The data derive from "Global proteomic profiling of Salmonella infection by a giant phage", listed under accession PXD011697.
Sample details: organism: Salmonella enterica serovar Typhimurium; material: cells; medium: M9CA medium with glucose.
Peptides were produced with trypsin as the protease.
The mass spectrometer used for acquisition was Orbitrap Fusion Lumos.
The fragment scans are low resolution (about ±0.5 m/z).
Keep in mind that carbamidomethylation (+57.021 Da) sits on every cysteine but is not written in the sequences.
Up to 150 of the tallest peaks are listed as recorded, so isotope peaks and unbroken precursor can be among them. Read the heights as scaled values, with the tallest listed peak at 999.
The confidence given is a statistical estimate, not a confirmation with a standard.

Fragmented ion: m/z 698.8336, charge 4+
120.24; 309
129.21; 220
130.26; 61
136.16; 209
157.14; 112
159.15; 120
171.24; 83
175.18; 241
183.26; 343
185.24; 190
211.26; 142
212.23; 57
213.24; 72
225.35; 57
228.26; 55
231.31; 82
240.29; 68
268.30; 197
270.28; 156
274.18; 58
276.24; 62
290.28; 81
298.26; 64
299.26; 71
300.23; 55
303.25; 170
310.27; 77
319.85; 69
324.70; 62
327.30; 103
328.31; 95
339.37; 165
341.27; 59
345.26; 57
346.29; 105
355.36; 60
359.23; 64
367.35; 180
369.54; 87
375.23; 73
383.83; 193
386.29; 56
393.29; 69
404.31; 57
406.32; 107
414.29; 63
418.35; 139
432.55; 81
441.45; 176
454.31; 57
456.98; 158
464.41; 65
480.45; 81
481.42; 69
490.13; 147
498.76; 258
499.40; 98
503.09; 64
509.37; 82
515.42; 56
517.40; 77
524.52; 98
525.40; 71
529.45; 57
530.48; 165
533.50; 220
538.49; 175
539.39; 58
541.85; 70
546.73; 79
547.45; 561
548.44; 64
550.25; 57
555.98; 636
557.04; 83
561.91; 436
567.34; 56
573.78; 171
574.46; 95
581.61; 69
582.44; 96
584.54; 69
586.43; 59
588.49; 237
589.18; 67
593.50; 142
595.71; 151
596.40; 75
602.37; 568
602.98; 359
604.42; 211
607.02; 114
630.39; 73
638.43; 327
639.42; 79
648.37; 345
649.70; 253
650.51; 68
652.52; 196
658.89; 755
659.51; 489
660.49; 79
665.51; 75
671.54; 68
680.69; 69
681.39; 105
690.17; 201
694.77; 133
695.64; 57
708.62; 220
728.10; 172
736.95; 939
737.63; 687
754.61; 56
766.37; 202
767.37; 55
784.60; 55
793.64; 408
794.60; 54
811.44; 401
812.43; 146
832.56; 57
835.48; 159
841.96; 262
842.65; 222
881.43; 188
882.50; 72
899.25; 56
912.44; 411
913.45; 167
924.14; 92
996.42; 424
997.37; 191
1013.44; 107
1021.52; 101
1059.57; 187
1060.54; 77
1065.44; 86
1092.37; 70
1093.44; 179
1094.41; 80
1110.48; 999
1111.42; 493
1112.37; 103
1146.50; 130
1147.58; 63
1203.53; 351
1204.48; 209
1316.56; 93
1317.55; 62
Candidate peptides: {"[+26.0157]-YRYEQDDNPLGVIGSFTYTEKDR": "low, 45%", "anything else": "low, 55%"}
Neutral mass: 2791.305 Da
Assignments: 120.24 Imm-F; 136.16 Imm-Y; 157.14 y1-H2O; 175.18 y1; 274.18 y4²⁺; 290.28 y2; 324.70 y5²⁺; 346.29 b2; 383.83 b5²⁺; 406.32 y6²⁺; 418.35 y3; 441.45 b6²⁺; 456.98 y7²⁺; 498.76 b7²⁺; 509.37 b3; 530.48 y8²⁺; 547.45 y4; 548.44 y4 isotope; 555.98 b8²⁺; 561.91 y15³⁺; 573.78 y9²⁺; 602.37 y10²⁺; 604.42 b9²⁺; 630.39 y5-H2O; 638.43 b4; 639.42 b4 isotope; 648.37 y5; 658.89 y11²⁺; 708.62 y12²⁺; 736.95 y13²⁺; 766.37 b5; 767.37 b5 isotope; 793.64 y14²⁺; 811.44 y6; 812.43 y6 isotope; 841.96 y15²⁺; 881.43 b6; 882.50 b6 isotope; 899.25 y16²⁺; 912.44 y7; 913.45 y7 isotope; 996.42 b7; 997.37 b7 isotope; 1059.57 y8; 1060.54 y8 isotope; 1093.44 b8-NH3; 1094.41 b8-NH3 isotope; 1110.48 b8; 1111.42 b8 isotope; 1146.50 y9; 1147.58 y9 isotope; 1203.53 y10; 1204.48 y10 isotope